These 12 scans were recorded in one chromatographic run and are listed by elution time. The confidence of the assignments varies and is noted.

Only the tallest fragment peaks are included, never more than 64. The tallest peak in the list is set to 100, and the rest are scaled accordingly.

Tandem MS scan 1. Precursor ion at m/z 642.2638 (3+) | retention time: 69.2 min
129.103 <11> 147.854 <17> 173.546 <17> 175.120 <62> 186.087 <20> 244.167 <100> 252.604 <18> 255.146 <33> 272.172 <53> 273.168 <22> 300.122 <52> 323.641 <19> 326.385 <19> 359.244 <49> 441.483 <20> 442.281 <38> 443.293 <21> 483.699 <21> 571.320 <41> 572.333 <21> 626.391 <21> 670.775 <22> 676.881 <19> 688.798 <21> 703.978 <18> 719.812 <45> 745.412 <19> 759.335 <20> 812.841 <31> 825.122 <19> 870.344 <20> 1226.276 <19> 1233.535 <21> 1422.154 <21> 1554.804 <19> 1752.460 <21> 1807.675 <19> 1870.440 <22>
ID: ANDGEGGDEEAGTEEAVPR plus a sodium ion in place of a proton (+21.982 Da), site not determined, probability 40%; alternatively something else, probability 60%
Observed mass: 1923.770 Da
Marked peaks: y_1 (175.120), y_2 (272.172), y_4 (442.281), y_5 (571.320), y_14^2 (719.812), y_16^2 (812.841), y_17^2 (870.344), b_2 (186.087), y_2-NH3 (255.146)

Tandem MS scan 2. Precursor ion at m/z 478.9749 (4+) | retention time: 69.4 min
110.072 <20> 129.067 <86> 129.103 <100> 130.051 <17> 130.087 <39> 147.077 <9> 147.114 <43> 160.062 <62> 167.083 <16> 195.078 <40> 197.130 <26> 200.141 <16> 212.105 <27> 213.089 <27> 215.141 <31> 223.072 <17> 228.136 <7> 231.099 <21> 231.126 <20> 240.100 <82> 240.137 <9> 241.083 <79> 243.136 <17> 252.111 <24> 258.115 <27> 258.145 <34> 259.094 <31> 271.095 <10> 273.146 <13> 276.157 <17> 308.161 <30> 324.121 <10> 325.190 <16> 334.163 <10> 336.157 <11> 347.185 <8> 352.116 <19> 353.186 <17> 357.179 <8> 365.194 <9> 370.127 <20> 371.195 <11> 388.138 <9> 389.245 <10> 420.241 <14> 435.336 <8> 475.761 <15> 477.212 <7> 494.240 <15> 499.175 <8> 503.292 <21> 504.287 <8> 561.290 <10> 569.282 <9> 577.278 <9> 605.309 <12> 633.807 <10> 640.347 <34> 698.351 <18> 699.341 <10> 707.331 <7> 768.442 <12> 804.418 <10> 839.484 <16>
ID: unassigned
Observed mass: 1911.870 Da

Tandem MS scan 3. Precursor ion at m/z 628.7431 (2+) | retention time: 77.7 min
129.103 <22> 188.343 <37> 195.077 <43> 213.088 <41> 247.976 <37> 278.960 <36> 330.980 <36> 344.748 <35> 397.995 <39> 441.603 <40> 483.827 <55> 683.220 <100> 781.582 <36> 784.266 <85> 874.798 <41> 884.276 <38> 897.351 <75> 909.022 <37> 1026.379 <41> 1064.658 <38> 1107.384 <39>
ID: ETEITPEDGED with a sodium ion in place of a proton (+21.982 Da); the site is not settled, probability 40%; alternatively something else, probability 60%
Observed mass: 1255.472 Da
Marked peaks: y_6 (683.220), y_7 (784.266), y_8 (897.351), y_9 (1026.379), b_2-H2O (213.088)

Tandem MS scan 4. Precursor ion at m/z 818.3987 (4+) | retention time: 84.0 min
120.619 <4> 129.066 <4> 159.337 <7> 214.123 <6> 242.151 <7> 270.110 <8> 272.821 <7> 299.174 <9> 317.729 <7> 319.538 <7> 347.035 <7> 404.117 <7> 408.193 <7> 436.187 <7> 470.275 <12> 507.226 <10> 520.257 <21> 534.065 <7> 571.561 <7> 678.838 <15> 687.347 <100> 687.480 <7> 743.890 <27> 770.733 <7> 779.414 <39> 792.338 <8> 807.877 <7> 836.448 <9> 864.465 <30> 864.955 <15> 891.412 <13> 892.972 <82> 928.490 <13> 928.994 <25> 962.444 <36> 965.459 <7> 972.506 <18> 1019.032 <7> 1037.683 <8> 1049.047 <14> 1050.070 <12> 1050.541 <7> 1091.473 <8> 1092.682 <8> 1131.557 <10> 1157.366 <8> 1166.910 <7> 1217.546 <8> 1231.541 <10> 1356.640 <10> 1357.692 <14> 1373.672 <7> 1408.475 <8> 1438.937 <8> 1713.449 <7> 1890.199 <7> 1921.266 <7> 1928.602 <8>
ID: GAQGEPHDVAPN(+0.98)GPSAGGLAIPQSSSSSSRPPTR, probability 40%; alternatively something else, probability 60%
Observed mass: 3269.566 Da
Marked peaks: y_4 (470.275), y_13 (1373.672), y_13^2 (687.347), y_14^2 (743.890), y_15^2 (779.414), y_17^2 (864.465), y_18^2 (892.972), y_19^2 (928.490), y_22^2 (1049.047), b_2 (129.066), b_8 (792.338), b_9 (891.412), b_10 (962.444), b_13 (1231.541), y_11-NH3 (1131.557), y_13-NH3 (1356.640), y_13-NH3^2 (678.838), y_28-NH3^2 (1357.692), int. GLA (242.151), int. PN(+0.98)G (270.110), int. AGGL (299.174), int. PHDVA (520.257), y_19^2 iso1 (928.994)

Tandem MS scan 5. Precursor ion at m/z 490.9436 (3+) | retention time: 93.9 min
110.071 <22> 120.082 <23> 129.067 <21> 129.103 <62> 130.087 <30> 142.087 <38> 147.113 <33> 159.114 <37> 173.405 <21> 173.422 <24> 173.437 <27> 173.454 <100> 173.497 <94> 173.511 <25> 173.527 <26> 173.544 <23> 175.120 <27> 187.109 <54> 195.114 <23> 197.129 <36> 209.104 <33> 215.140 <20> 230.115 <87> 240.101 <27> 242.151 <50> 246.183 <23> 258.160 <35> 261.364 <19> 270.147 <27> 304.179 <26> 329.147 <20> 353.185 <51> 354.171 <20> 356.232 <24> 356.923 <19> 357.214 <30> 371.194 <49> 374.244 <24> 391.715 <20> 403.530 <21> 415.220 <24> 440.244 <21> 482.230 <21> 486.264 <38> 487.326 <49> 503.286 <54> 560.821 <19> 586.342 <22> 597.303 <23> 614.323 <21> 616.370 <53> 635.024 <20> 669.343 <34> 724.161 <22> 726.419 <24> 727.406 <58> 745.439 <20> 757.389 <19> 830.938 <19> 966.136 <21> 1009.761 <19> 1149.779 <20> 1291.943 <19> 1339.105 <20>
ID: K(+58.01)VEAQLQELQVK, probability 75%; alternatively something else, probability 25%
Observed mass: 1469.809 Da
Marked peaks: y_1 (147.113), y_2 (246.183), y_3 (374.244), y_4 (487.326), y_5 (616.370), b_3 (415.220), b_4 (486.264), b_5 (614.323), b_6 (727.406), y_1-H2O (129.103), y_1-NH3 (130.087), y_3-H2O (356.232), y_3-NH3 (357.214), y_6-H2O (726.419), a_1 (159.114), int. EAQ (329.147), int. LQE-H2O (353.185), int. LQE (371.194)

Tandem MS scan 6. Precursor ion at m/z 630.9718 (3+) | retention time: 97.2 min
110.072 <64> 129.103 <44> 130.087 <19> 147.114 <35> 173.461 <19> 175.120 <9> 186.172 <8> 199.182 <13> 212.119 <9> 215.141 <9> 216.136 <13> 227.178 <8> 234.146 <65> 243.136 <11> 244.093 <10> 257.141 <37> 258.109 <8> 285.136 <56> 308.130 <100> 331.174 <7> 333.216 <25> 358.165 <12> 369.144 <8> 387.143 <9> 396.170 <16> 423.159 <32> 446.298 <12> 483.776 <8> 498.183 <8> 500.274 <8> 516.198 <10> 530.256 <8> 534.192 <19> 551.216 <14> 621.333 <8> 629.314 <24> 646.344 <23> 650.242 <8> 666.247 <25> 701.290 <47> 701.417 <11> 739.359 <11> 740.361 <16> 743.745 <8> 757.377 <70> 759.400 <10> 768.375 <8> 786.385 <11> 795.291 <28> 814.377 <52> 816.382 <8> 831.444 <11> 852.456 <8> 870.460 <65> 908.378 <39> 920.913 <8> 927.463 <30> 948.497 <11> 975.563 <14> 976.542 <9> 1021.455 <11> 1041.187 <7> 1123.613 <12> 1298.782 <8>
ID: KLEEEQIILEDQN(+0.98)C(+58.01)K, probability 99%
Precursor mass error: +0.4 ppm; Explained intensity: 43%; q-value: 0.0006; Observed mass: 1889.894 Da
Marked peaks: y_1 (147.114), y_2 (308.130), y_3 (423.159), y_4 (551.216), y_5 (666.247), y_6 (795.291), y_7 (908.378), y_8 (1021.455), b_4 (500.274), b_5 (629.314), b_6 (757.377), b_7 (870.460), y_1-H2O (129.103), y_1-NH3 (130.087), y_4-NH3 (534.192), b_6-H2O (739.359), b_7-H2O (852.456), int. LED (358.165), int. EEEQ (516.198)

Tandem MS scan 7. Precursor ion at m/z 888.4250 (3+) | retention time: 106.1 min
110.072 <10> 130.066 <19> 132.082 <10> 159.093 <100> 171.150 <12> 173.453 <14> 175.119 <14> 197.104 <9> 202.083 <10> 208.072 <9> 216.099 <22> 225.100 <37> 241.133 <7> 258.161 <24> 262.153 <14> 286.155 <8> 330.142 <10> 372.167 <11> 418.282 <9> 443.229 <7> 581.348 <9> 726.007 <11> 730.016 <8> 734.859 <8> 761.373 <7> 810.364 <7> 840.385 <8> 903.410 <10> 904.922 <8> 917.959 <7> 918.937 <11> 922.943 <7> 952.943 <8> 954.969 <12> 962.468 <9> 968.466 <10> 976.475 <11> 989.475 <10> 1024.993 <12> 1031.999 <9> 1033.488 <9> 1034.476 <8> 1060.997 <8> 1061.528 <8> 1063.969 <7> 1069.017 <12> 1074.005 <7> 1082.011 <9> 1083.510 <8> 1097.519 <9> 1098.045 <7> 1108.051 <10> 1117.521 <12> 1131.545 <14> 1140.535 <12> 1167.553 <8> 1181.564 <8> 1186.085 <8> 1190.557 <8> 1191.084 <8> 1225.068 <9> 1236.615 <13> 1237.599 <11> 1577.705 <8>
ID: unknown
Observed mass: 2662.253 Da

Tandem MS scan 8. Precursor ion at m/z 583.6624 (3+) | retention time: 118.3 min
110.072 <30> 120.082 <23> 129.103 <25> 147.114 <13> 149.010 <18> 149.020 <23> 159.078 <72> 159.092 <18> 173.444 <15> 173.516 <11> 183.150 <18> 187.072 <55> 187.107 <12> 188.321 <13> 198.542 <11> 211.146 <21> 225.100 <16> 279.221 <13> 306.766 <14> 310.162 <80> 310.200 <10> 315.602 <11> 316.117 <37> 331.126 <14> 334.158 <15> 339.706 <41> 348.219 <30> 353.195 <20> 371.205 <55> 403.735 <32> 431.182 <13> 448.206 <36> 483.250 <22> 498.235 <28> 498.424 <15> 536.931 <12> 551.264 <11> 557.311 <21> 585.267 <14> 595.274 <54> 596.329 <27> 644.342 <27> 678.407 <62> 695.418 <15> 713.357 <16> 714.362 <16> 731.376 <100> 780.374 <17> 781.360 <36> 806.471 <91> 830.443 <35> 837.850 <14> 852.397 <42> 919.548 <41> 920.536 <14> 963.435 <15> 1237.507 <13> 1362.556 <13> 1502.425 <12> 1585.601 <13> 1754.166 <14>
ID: PILK(+226.08)QLVSSSVHSK, probability 90%
Precursor mass error: -0.1 ppm; Explained intensity: 41%; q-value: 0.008; Observed mass: 1747.965 Da
Marked peaks: y_1 (147.114), y_3 (371.205), y_5 (557.311), y_6 (644.342), y_7 (731.376), y_8 (830.443), b_2 (211.146), b_4 (678.407), b_4^2 (339.706), b_5 (806.471), b_5^2 (403.735), b_6 (919.548), y_1-H2O (129.103), y_3-H2O (353.195), y_7-H2O (713.357), a_2 (183.150), int. LK(+226.08)Q (596.329), H immonium (110.072)

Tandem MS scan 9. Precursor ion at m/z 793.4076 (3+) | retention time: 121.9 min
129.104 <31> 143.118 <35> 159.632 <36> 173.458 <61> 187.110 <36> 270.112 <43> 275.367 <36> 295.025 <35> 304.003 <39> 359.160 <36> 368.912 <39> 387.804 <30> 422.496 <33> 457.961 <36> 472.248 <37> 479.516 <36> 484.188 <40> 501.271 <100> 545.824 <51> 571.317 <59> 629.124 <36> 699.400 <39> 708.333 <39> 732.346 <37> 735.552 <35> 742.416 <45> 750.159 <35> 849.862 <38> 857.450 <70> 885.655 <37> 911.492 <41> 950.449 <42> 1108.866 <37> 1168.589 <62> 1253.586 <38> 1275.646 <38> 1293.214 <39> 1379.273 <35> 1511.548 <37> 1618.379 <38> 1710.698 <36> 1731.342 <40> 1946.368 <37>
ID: IK(+58.01)GDVPSVGLEGPDVDLQGPEAK, probability 35%; alternatively something else, probability 65%
Observed mass: 2377.201 Da
Marked peaks: y_5 (501.271), y_7 (742.416), y_8 (857.450), y_11 (1168.589), b_4 (472.248), b_5 (571.317), b_9 (911.492), y_1-H2O (129.104), int. GPD (270.112), int. K(+58.01)GD (359.160)

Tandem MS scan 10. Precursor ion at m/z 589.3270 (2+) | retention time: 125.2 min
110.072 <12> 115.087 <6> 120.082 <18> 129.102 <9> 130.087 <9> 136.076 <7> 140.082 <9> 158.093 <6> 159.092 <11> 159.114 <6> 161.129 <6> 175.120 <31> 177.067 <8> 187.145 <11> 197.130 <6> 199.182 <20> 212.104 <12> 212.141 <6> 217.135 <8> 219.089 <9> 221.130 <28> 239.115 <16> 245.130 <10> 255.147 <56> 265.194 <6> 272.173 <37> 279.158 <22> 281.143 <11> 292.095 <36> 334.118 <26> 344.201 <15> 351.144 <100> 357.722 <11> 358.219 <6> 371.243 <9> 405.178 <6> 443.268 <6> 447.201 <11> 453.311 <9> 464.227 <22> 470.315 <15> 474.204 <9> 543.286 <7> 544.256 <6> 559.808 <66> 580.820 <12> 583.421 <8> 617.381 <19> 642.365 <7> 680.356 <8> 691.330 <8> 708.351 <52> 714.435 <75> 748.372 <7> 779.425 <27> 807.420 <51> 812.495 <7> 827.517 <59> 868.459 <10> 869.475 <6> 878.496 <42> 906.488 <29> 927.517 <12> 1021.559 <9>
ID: RGDLPFVVPR with a sodium ion in place of a proton (+21.982 Da); the site is not settled, probability 90%
Observed mass: 1176.639 Da
Marked peaks: y_1 (175.120), y_2 (272.173), y_3 (371.243), y_4 (470.315), y_5 (617.381), y_6 (714.435), y_6^2 (357.722), y_7 (827.517), y_9 (1021.559), b_3 (351.144), b_4 (464.227), b_5^2 (281.143), b_6 (708.351), b_7 (807.420), b_8 (906.488), y_1-NH3 (158.093), y_2-NH3 (255.147), b_3-NH3 (334.118), b_4-NH3 (447.201), b_5-NH3 (544.256), b_6-NH3 (691.330), a_6 (680.356), a_7 (779.425), a_8 (878.496), p-NH3^2 (580.820), int. VP (197.130), int. PF-CO (217.135), int. PF (245.130), int. PFV (344.201), int. GD(+21.98)LP (405.178), int. PFVV (443.268), F immonium (120.082)

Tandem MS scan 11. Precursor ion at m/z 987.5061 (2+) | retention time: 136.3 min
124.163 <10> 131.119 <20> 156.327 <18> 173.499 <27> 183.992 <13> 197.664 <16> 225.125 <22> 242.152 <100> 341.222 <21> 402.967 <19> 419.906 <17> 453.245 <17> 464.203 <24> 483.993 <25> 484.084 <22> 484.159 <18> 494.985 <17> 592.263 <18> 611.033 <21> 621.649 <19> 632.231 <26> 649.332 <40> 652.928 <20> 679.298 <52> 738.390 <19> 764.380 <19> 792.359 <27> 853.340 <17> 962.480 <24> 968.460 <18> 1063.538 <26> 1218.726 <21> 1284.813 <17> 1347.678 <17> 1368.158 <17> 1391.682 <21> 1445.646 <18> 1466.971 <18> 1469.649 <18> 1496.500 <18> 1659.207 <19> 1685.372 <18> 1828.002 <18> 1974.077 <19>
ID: LQVELDNVTGLLSQS(+27.99)DSK, probability 45%; alternatively LQVELDNVTGLLSQSDS(+27.99)K, probability 45%
The site of the modification is ambiguous.
Observed mass: 1972.998 Da
Marked peaks (top candidate): y_4 (464.203), y_5 (592.263), y_6 (679.298), y_9 (962.480), y_10 (1063.538), y_13 (1391.682), b_2 (242.152), b_3 (341.222), b_2-NH3 (225.125), b_4-NH3 (453.245)

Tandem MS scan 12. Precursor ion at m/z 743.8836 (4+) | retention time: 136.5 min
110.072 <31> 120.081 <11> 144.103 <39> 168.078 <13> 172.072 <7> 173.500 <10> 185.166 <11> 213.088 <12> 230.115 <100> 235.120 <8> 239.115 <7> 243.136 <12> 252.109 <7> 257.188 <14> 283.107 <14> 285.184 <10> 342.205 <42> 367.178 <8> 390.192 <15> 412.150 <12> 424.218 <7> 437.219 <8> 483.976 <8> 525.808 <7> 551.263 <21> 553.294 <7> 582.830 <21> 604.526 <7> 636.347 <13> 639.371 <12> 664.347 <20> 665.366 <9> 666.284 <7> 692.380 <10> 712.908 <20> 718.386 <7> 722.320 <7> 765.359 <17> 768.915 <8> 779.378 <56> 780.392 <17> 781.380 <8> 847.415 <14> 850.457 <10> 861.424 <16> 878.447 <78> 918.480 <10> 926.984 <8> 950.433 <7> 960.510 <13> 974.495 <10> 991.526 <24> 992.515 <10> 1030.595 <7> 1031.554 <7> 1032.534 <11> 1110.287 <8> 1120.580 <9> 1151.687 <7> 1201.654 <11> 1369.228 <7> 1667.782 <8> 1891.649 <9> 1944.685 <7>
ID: unidentified
Observed mass: 2971.505 Da

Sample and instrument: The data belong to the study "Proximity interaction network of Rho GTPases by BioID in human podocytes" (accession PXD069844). Source organism: Homo sapiens. BioID proximity labelling in immortalized human podocytes with BirA-tagged RhoA, Rac1 and Cdc42 baits. Baits cover wild-type, nucleotide-free and constitutively active forms to map interactors of each nucleotide state. Recorded for this sample: material: immortalized podocytes, streptavidin pulldown; treatment: BioID bait Cdc42; genotype: nucleotide-free mutant. Protease for the digest: trypsin. The measurements were made on Orbitrap Fusion.